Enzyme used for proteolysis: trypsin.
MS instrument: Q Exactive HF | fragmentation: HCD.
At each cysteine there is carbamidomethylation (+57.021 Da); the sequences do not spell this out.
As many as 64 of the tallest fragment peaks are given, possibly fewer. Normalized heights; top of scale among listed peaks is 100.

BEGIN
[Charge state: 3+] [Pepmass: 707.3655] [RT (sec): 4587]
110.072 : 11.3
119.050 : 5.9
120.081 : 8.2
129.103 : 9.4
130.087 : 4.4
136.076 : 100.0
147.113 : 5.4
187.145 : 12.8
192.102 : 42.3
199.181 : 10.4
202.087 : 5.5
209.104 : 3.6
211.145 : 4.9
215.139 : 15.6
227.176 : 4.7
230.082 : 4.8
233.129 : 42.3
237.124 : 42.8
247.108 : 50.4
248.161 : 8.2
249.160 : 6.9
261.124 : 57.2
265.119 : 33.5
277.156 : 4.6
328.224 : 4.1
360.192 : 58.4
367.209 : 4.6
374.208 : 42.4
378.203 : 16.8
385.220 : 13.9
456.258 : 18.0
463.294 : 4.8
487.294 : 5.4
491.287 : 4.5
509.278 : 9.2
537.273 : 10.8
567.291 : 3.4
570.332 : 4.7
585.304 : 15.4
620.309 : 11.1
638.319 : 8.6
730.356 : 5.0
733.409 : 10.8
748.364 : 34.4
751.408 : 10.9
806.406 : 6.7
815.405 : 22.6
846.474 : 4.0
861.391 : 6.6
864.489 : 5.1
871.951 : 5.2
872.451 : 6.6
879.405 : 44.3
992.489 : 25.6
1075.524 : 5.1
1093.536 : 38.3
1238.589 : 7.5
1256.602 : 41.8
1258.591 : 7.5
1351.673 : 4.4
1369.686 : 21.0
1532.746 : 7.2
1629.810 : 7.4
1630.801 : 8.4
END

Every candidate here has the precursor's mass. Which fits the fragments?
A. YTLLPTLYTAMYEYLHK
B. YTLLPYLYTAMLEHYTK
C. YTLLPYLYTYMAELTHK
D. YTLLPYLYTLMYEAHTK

D fits best. In terms of matched b and y ions, the counts are 8 for A, 15 for B, 15 for C and 20 for D.

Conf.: 99%
Fragment matches:
136.08: Y immonium
360.19: b3-H2O
261.12: PY internal
247.11: b2-H2O
879.41: y7
237.12: a2
374.21: LPY internal
233.13: PY-CO internal
1256.60: y10
1093.54: y9
748.36: y6
265.12: b2
992.49: y8
815.41: y13²⁺
1369.69: y11
456.26: y4
378.20: b3
215.14: TL internal
585.30: y5
385.22: y3
187.15: TL-CO internal
110.07: H immonium
751.41: b6
537.27: PYLY internal
199.18: LL-CO internal
129.10: y1-H2O
638.32: PYLYT internal
1630.80: y13 iso1
248.16: y2
1238.59: y10-H2O
1629.81: y13
1532.75: y12
249.16: YL-CO internal
806.41: y13-H2O²⁺
861.39: y7-H2O
872.45: y14²⁺ iso1
487.29: LLPY internal
147.11: y1
871.95: y14²⁺
864.49: b7
1075.52: y9-H2O
730.36: y6-H2O
211.15: LP internal
463.29: a4
227.18: LL internal
570.33: b5-H2O
277.16: YL internal
367.21: y3-H2O
491.29: b4
1351.67: y11-H2O
130.09: y1-NH3
328.22: TLL internal
846.47: b7-H2O
209.10: AH internal
567.29: y5-H2O